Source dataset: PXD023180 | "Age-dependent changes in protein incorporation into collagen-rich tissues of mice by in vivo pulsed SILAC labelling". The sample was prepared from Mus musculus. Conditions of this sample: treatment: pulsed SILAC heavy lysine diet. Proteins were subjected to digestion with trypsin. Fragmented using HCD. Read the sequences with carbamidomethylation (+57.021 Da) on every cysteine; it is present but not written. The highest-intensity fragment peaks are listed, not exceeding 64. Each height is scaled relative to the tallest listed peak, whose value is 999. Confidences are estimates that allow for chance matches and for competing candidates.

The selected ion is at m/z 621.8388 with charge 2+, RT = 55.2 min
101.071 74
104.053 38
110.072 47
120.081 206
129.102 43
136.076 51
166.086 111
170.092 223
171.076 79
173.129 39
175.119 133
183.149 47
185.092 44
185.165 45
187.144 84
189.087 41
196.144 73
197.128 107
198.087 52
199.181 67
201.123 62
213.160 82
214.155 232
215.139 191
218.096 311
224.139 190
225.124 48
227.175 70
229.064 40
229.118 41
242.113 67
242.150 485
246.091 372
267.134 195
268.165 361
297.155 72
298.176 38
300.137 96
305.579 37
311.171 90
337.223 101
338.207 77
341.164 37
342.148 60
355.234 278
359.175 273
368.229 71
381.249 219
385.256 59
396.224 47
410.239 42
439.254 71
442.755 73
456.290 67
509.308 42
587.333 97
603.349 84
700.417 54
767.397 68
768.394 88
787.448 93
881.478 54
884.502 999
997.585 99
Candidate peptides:
#1 NMLPSLMAPLR, probability 99%
Modified residues: none; Bonds covered: 8 of 10; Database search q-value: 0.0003; Protein's organism: Mus musculus; Measured neutral mass: 1241.663 Da; Residues whose order the peaks leave open: N1-M2, P9-L10
Annotated peaks:
104.053 → immonium M
175.119 → y1
218.096 → a2
229.064 → b2-NH3
246.091 → b2
298.176 → LPS internal
300.137 → MAP internal
341.164 → b3-H2O
342.148 → b3-NH3
359.175 → b3
368.229 → y3-NH3
385.256 → y3
442.755 → y8²⁺
456.290 → y4
587.333 → y5
700.417 → y6
787.448 → y7
884.502 → y8
997.585 → y9